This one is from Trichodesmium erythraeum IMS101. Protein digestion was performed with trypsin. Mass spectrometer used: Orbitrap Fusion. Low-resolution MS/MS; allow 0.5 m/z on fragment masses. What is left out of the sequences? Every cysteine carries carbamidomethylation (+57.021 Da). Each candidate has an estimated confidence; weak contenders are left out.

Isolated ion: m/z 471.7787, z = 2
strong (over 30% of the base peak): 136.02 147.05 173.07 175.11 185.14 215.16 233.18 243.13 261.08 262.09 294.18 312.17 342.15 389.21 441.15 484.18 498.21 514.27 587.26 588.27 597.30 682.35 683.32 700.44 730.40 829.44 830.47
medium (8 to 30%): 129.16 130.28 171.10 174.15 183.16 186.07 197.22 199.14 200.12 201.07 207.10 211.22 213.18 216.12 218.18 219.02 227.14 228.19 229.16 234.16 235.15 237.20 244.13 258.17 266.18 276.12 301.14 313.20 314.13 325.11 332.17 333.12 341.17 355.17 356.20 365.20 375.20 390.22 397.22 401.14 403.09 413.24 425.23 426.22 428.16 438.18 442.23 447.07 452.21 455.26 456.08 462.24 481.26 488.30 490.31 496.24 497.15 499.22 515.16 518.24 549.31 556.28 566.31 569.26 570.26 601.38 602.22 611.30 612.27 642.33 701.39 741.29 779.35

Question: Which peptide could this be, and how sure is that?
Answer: {"IELPTIEK": "99%"}

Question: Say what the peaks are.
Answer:
147.05  y1 +K
276.12  y2 +E
389.21  y3 +I
490.31  y4 +T
587.26  y5 +P
294.18  y5++
700.44  y6 +L
829.44  y7 +E
243.13  b2 +IE
356.20  b3 +L
258.17  y2-H2O
569.26  y5-H2O
215.16  a2
588.27  y5 isotope
830.47  y7 isotope